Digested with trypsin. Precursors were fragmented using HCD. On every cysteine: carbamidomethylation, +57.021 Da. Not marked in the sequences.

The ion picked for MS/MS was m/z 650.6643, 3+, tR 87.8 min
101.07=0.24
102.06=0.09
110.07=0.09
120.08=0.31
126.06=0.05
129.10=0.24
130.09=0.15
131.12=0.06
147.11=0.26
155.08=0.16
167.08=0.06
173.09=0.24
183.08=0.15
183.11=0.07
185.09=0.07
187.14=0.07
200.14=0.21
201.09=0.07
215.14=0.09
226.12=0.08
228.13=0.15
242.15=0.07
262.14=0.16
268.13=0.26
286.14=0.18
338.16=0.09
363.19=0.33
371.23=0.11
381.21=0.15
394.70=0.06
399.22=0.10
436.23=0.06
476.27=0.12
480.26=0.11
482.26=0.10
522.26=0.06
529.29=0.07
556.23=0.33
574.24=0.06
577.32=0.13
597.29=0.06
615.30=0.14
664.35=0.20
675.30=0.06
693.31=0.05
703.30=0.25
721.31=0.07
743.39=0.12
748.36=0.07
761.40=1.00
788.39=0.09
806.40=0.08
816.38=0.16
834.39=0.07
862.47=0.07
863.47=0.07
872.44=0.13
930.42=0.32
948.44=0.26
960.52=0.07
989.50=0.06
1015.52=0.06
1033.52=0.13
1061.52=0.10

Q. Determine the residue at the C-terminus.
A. K (lysine).

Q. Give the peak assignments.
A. 101.07 Imm-Q, 102.06 a1, 120.08 Imm-F, 129.10 y1-18, 130.09 y1-17, 147.11 y1, 167.08 int(PS-18), 173.09 a2, 183.08 b2-18, 185.09 int(PS), 187.14 int(TL-28), 200.14 int(IN-28), 201.09 b2, 215.14 int(TL), 226.12 int(QP), 228.13 int(IN), 242.15 int(LQ), 262.14 y2, 268.13 int(PST-18), 286.14 int(PST), 363.19 y3, 381.21 y7^2, 399.22 int(PSTL), 436.23 y8-18^2, 476.27 y4, 522.26 b9-18^2, 556.23 b5-18, 574.24 b5, 577.32 y5, 615.30 int(PSTLTD), 664.35 y6, 693.31 a6, 703.30 b6-18, 721.31 b6, 743.39 y7-18, 761.40 y7, 806.40 a7, 816.38 b7-18, 834.39 b7, 872.44 y8-17, 930.42 b8-18, 948.44 b8, 1033.52 a9, 1061.52 b9

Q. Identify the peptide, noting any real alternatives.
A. EAGCRFINLQPSTLTDK (prob. 99%)

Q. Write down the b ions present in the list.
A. b2, b5, b6, b7, b8 and b9.

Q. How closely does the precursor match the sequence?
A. The calculated value is m/z 650.6632, and the resulting error is +1.7 ppm.